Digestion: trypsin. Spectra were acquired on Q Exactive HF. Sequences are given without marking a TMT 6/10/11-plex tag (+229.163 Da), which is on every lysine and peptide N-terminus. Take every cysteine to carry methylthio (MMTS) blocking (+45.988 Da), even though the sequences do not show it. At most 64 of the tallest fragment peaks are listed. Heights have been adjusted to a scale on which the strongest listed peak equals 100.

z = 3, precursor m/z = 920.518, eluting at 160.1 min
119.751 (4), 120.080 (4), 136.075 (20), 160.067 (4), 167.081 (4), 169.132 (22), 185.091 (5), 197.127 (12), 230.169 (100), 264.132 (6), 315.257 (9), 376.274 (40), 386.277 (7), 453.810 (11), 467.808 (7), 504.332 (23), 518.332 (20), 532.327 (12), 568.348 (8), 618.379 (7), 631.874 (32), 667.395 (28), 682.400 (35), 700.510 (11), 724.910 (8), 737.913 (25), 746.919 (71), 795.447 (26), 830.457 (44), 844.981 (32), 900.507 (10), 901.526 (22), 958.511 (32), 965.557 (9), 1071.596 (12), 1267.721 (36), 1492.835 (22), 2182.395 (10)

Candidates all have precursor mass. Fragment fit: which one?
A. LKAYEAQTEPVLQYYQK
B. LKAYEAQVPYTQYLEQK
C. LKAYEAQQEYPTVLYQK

A, sequence LKAYEAQTEPVLQYYQK. The number of matched b and y ions is 19 for A, 7 for B and 8 for C.

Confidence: firm, 99%
Peaks accounted for: 136.075 imm. Y; 169.132 internal-PV-CO; 197.127 internal-PV; 230.169 whole tag; 315.257 a1; 376.274 y1; 386.277 b3++; 467.808 b4++; 504.332 y2; 532.327 b5++; 631.874 b7++; 667.395 y3; 682.400 b8++; 700.510 b2; 737.913 b9-H2O++; 746.919 b9++; 795.447 b10++; 830.457 y4; 844.981 b11++; 901.526 b12++; 958.511 y5; 965.557 b13++; 1071.596 y6; 1267.721 y8; 1492.835 b9